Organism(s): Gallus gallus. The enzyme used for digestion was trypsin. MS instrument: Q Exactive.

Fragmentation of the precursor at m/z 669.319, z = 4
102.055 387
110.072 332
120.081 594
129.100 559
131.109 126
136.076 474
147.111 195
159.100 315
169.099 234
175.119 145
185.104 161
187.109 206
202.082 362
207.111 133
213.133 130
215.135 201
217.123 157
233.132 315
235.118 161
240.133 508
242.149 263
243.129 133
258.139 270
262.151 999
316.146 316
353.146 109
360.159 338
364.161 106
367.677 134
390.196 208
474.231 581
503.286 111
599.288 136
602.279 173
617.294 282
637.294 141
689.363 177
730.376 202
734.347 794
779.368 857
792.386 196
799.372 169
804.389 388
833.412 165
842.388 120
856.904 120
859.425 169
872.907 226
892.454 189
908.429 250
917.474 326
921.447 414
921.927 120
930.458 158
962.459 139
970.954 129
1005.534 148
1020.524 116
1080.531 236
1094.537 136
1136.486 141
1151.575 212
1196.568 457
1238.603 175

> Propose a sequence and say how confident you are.
KEPFDLEAFYTHPHEVPYPDSR, secure, 99%

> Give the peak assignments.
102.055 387 imm. E
110.072 332 imm. H
120.081 594 imm. F
129.100 559 ?
131.109 126 ?
136.076 474 imm. Y
147.111 195 ?
159.100 315 ?
169.099 234 b3-H2O++
175.119 145 y1+
185.104 161 ?
187.109 206 ?
202.082 362 ?
207.111 133 ?
213.133 130 ?
215.135 201 ?
217.123 157 ?
233.132 315 ?
235.118 161 int. HP
240.133 508 b2-H2O+
242.149 263 ?
243.129 133 ?
258.139 270 ?
262.151 999 y2+
316.146 316 ?
353.146 109 ?
360.159 338 ?
364.161 106 int. PHE
367.677 134 y6++
390.196 208 ?
474.231 581 y4+
503.286 111 ?
599.288 136 b5-H2O+
602.279 173 int. PFDLE
617.294 282 b5+
637.294 141 y5+
689.363 177 ?
730.376 202 b6+
734.347 794 y6+
779.368 857 b13-H2O++
792.386 196 ?
799.372 169 y13++
804.389 388 ?
833.412 165 y7+
842.388 120 b7-NH3+
856.904 120 b14++
859.425 169 b7+
872.907 226 y14++
892.454 189 ?
908.429 250 y15++
917.474 326 ?
921.447 414 ?
921.927 120 ?
930.458 158 b8+
962.459 139 y8+
970.954 129 b16++
1005.534 148 ?
1020.524 116 ?
1080.531 236 ?
1094.537 136 ?
1136.486 141 ?
1151.575 212 ?
1196.568 457 y10+
1238.603 175 ?

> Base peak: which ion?
Identity of m/z 262.151: y2+ - the last 2 residues (SR), charge 1+.

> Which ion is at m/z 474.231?
The ion observed at m/z 474.231 is y4+. It represents the last 4 residues (PDSR), charge 1+.